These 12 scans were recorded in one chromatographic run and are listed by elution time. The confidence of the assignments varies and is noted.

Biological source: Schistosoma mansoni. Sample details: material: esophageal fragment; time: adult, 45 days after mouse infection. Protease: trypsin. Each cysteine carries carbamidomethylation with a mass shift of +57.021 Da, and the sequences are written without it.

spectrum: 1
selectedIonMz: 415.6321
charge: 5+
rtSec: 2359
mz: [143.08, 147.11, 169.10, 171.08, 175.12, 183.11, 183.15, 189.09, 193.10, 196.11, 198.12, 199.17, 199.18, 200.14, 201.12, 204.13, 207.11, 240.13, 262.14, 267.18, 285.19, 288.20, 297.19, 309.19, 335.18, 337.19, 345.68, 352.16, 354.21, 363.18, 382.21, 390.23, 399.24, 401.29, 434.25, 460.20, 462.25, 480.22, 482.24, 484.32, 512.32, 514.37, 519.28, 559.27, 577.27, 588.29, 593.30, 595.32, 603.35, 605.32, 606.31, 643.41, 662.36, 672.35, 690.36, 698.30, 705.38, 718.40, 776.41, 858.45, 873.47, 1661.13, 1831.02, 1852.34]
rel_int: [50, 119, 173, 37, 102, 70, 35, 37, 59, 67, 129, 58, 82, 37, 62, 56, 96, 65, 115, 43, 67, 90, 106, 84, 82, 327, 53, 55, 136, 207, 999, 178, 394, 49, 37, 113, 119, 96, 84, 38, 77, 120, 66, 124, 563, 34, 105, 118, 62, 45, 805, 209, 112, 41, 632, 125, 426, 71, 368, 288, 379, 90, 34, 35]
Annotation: 147.11: y1, 169.10: b2-NH3, 262.14: y2, 267.18: b3-H2O, 285.19: b3, 352.16: int HVD, 363.18: int PGAH, 382.21: b4-NH3, 390.23: y3, 399.24: b4, 460.20: int SEKD, 462.25: int PGAHV, 484.32: a5, 512.32: b5, 519.28: y4, 577.27: int PGAHVD, 588.29: y5-H2O, 606.31: y5, 705.38: y6, 776.41: y7, 873.47: y8
Candidates:
* KGVNLPGAHVDLPAVSEKDK (prob. 99%)
Modified residues: none
Molecular formula: C91H152N26O29

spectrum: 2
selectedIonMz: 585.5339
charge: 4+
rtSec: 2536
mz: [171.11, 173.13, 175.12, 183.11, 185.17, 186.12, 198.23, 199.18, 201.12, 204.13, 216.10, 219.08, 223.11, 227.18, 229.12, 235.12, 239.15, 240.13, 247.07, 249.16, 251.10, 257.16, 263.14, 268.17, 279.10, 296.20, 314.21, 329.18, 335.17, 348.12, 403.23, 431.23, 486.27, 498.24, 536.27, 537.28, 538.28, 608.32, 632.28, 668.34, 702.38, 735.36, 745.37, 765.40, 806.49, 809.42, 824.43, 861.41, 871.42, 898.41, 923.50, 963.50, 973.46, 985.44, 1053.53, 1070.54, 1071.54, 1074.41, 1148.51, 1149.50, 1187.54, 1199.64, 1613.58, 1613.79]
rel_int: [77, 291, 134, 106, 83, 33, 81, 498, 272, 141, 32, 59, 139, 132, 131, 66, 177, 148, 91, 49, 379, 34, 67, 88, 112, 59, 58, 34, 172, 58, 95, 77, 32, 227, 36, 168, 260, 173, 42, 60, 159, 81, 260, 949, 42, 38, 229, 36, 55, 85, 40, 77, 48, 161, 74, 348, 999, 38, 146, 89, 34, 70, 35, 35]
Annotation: 186.12: y2-H2O, 201.12: a2, 204.13: y2, 229.12: b2, 268.17: int PGI, 335.17: y3, 431.23: int PGIY, 498.24: y4, 668.34: y6, 765.40: y7, 963.50: y9
Candidates:
* IDYSYTERPHNPTPGIYMGK (prob. 90%)
Modified residues: none
Molecular formula: C105H155N27O32S

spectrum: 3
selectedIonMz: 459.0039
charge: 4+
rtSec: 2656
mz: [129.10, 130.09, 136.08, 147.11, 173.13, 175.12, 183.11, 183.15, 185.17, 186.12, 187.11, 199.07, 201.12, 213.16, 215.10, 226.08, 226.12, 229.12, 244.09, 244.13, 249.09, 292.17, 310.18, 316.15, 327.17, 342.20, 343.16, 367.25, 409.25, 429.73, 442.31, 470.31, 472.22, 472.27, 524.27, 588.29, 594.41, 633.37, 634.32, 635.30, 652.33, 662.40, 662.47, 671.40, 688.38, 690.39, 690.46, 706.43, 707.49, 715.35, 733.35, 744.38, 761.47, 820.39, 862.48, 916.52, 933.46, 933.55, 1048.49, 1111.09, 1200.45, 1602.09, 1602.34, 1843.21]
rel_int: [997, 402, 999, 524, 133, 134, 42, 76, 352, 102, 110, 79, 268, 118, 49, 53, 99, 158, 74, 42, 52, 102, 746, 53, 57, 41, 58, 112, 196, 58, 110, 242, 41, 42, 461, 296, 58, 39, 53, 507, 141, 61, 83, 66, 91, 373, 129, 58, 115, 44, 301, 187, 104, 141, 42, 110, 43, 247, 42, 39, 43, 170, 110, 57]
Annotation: 129.10: y1-H2O, 130.09: y1-NH3, 136.08: immonium Y, 147.11: y1, 249.09: b2, 292.17: y2-H2O, 310.18: y2, 343.16: b6-NH3^2, 367.25: int PLR, 409.25: y3, 429.73: b7^2, 524.27: y4, 634.32: y5-H2O, 635.30: y5-NH3, 652.33: y5, 671.40: y11^2, 690.46: int PLRIPL, 862.48: y7
Candidates:
* M[+15.9949]TDKPLRIPLQDVYK (prob. 99%)
Modified residues: oxidation on M1
Molecular formula: C82H137N21O24S
Likely co-fragmented peptide: RLSLYGVEFHR (3+), giving 175.12: y1, 470.31: b4, 588.29: y4, 633.37: b5, 690.39: b6, 744.38: y6

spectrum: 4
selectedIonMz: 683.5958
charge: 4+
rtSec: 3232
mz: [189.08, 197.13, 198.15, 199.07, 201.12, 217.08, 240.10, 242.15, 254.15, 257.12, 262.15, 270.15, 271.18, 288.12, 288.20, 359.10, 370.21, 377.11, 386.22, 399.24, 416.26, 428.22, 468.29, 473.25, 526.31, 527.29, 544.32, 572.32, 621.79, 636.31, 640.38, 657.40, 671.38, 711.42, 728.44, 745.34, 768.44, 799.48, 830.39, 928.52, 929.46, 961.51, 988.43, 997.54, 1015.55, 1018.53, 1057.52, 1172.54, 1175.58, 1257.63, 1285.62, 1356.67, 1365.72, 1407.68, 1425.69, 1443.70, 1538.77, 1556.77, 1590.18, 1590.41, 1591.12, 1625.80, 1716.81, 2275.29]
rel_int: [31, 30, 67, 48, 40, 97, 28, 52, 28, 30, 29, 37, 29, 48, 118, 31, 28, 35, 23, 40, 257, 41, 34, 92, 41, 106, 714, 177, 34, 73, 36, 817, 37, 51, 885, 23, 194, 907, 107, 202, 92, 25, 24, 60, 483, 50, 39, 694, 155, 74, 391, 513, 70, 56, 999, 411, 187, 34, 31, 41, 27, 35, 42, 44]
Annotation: 199.07: int SE-H2O, 201.12: int SL, 217.08: int SE, 242.15: int LQ, 257.12: int QQ, 271.18: a3, 288.12: int SEA, 288.20: y2, 359.10: int CSE-H2O, 370.21: int LQQ, 377.11: int CSE, 399.24: y3-NH3, 416.26: y3, 428.22: b4, 526.31: y4-H2O, 527.29: y4-NH3, 544.32: y4, 636.31: b6, 640.38: y5-NH3, 657.40: y5, 711.42: y6-NH3, 728.44: y6, 799.48: y7, 830.39: b8, 928.52: y8, 929.46: b9, 997.54: y9-H2O, 1015.55: y9, 1057.52: b11, 1172.54: b12, 1175.58: y10, 1257.63: a13, 1285.62: b13, 1356.67: b14, 1425.69: b15-H2O, 1443.70: b15, 1538.77: b16-H2O, 1556.77: b16, 1716.81: b17
Candidates:
* IANEAHGHVGADLASLCSEAALQQIR (prob. 99%)
Modified residues: only the fixed ones
Molecular formula: C114H187N37O39S

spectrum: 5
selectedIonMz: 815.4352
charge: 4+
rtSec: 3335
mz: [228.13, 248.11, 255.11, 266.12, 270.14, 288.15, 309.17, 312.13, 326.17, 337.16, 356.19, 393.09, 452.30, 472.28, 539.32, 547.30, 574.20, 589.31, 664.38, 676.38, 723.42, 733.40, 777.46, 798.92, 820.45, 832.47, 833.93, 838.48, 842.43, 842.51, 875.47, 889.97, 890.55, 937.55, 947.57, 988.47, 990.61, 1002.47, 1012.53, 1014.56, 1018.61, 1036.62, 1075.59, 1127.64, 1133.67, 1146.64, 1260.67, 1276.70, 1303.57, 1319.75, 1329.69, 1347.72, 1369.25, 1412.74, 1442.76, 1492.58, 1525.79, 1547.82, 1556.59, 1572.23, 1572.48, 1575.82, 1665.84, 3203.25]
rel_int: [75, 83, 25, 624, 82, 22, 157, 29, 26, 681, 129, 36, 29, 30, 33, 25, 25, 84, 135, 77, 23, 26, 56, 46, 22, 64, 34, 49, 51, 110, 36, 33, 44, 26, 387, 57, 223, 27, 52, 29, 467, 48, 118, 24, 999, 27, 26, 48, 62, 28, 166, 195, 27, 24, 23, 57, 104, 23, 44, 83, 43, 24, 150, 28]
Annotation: 228.13: int NL, 248.11: b3-H2O, 266.12: b3, 309.17: a4, 326.17: int PDL, 337.16: b4, 452.30: int PVVR, 539.32: int PITNL, 547.30: b6, 664.38: int PVVRPD, 676.38: int PITNLH, 798.92: b18^2, 838.48: y8, 842.43: b19^2, 875.47: b9, 889.97: b20-H2O^2, 937.55: y9, 1012.53: b10, 1018.61: y10-H2O, 1036.62: y10, 1133.67: y11, 1347.72: y28-H2O^2, 1442.76: b30-H2O^2, 1525.79: b17, 1665.84: b19-H2O
Candidates:
* AGHAPITNLHGVSGVGGASINSQPVVRPDLLGAP (prob. 90%)
Modified residues: none
Molecular formula: C142H232N44O44

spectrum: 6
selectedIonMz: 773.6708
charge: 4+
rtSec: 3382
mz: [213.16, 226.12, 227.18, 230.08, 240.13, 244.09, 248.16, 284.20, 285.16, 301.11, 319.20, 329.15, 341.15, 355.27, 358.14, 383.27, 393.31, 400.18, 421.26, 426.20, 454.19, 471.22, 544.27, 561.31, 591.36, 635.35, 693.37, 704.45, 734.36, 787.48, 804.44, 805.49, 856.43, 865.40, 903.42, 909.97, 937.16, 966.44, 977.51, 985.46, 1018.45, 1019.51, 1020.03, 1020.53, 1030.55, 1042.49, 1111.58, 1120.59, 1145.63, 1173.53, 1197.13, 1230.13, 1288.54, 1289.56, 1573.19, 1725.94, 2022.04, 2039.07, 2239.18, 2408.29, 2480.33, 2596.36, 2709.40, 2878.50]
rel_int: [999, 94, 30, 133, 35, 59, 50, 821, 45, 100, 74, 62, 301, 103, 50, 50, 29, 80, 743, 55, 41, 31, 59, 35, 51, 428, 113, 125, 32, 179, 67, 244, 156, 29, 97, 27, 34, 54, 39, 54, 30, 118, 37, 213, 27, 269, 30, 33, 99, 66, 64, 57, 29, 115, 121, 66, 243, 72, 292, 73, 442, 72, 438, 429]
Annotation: 230.08: int ND, 244.09: int DAG, 284.20: b3, 285.16: int AVN, 301.11: int NDA, 329.15: int VND, 355.27: a4, 358.14: int NDAG, 383.27: b4, 400.18: int AVND, 421.26: y3, 635.35: y5, 1019.51: y9, 1020.03: y18^2, 1111.58: y20-NH3^2, 1725.94: y15, 2022.04: y18-NH3, 2039.07: y18, 2239.18: y20, 2480.33: y23, 2709.40: y25
Candidates:
* VIAVNDAGLSLPSEPSRPIRPATDVDFVR (prob. 90%)
Modified residues: none
Molecular formula: C136H223N39O43

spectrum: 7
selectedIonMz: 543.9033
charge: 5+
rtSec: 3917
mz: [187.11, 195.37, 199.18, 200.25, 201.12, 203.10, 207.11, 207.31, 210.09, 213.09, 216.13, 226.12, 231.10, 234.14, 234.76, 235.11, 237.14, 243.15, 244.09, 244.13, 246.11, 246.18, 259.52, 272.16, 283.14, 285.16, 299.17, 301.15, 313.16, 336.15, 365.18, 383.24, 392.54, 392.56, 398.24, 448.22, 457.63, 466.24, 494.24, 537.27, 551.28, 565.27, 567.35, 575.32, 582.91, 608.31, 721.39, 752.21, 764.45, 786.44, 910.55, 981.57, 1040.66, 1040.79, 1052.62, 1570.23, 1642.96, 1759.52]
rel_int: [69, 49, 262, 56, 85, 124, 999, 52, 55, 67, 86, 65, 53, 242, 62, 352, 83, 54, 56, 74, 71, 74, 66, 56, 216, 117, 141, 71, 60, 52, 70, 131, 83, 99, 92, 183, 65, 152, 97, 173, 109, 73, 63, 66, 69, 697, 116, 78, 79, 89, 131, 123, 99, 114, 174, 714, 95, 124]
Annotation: 246.18: y2, 272.16: b3, 383.24: y3, 910.55: y8, 981.57: y9, 1052.62: y10
Candidates:
* AISFTGSTEVGQLIMKAAATNIKHVK (prob. 60%)
* another sequence or form (prob. 40%)

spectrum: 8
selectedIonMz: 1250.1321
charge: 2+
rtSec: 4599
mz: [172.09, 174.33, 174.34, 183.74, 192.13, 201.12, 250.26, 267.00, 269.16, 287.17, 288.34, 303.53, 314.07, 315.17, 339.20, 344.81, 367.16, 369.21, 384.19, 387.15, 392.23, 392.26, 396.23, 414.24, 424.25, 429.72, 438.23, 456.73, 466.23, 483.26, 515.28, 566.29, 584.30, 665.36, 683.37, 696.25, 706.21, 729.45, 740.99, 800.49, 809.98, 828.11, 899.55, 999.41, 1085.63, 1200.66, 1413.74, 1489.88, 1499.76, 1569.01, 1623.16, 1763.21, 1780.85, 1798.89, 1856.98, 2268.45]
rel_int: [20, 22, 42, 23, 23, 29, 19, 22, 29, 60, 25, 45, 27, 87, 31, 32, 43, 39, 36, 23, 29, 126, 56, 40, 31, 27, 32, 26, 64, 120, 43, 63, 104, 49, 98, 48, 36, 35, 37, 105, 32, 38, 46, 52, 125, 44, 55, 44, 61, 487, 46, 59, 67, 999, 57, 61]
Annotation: 201.12: int VT, 287.17: a4, 315.17: b4, 387.15: int PSDS, 396.23: b5-H2O, 414.24: b5, 515.28: b6, 584.30: b7-H2O, 683.37: b8-H2O, 729.45: y6, 800.49: y7, 899.55: y8, 1085.63: y9, 1200.66: y10, 1499.76: y13, 1780.85: y16-H2O, 1798.89: y16
Candidates:
* GTGVVTSVPSDSPDDWVALQDLIK (prob. 90%)
Modified residues: none
Molecular formula: C110H175N27O39

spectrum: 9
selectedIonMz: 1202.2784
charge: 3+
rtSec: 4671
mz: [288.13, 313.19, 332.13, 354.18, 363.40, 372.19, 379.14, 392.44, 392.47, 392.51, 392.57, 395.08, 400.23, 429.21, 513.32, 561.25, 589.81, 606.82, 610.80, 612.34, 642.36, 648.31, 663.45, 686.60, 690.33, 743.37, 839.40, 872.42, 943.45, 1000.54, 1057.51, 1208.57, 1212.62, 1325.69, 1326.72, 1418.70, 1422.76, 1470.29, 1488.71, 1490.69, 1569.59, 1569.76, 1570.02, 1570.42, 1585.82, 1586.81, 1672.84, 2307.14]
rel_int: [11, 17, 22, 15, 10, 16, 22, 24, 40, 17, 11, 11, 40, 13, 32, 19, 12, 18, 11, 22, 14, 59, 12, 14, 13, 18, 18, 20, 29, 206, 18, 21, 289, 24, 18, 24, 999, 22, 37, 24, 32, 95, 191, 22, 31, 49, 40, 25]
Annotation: 313.19: int PSK, 332.13: int EAM, 379.14: b3, 400.23: y4, 513.32: y5, 561.25: b5-H2O, 606.82: y12^2, 612.34: int PSKVEA, 642.36: y6, 839.40: b15^2, 1000.54: y10, 1212.62: y12, 1422.76: y14, 1585.82: y15
Candidates:
* ACFISLNPSKVEAMEALASYPLPDGSTLEIGPAR (prob. 90%)
Modified residues: only the fixed ones
Molecular formula: C159H254N40O51S2

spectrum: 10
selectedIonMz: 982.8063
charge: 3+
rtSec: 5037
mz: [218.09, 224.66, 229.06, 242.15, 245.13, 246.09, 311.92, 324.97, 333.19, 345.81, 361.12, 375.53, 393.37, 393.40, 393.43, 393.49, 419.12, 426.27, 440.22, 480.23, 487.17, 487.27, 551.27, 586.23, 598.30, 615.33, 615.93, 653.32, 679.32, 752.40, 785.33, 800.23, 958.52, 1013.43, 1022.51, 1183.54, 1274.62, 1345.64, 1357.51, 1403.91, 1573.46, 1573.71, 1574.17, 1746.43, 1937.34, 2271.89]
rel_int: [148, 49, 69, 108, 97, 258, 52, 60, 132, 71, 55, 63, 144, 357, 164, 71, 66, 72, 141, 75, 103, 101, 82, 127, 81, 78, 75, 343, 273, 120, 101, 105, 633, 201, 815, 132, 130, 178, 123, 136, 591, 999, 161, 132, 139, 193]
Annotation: 218.09: a2, 229.06: b2-NH3, 246.09: b2, 333.19: y2, 361.12: b3, 426.27: int ALLQ, 440.22: int DPLN, 480.23: y3, 487.27: y4-CH4SO, 551.27: y4, 615.33: y5-CH4SO, 653.32: int PLNDNV, 679.32: y5, 958.52: y8-CH4SO, 1013.43: b9, 1022.51: y8, 1183.54: b11, 1274.62: y11-CH4SO
Candidates:
* NMDPLNDNVVALLQASNDPFVQAM[+15.9949]WK (prob. 90%)
Modified residues: oxidation on M24
Molecular formula: C129H200N34O41S2

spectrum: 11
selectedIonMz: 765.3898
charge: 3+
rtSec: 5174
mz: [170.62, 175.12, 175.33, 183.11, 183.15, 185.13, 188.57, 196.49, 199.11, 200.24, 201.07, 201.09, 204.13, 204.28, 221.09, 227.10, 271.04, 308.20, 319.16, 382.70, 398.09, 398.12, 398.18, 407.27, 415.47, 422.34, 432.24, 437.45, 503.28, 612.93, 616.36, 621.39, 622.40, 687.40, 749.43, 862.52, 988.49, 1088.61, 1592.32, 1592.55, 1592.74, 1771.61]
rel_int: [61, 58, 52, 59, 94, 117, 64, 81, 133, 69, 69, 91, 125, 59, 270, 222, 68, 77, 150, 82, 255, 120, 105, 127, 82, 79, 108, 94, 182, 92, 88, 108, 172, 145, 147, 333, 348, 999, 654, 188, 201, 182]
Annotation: 204.13: y2, 319.16: y3, 432.24: y4, 503.28: y5, 616.36: y6, 687.40: y7, 988.49: y10
Candidates:
* LGTGLDDLNFFIGDEALALDGK (prob. 90%)
Modified residues: none
Molecular formula: C103H160N24O35

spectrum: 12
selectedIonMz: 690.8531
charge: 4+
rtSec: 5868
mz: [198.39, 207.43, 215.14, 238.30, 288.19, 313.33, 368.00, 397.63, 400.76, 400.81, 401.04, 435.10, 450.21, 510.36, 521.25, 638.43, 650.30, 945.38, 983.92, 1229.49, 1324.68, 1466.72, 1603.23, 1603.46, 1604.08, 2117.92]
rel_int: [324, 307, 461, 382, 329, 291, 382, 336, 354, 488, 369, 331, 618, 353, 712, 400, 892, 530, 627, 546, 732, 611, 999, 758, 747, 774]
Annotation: 450.21: y4, 521.25: y5, 650.30: y6
Candidates:
* AGAGSATLSM[+15.9949]AYAGVRFAVSLLEAMSGR (prob. 60%)
* another sequence or form (prob. 40%)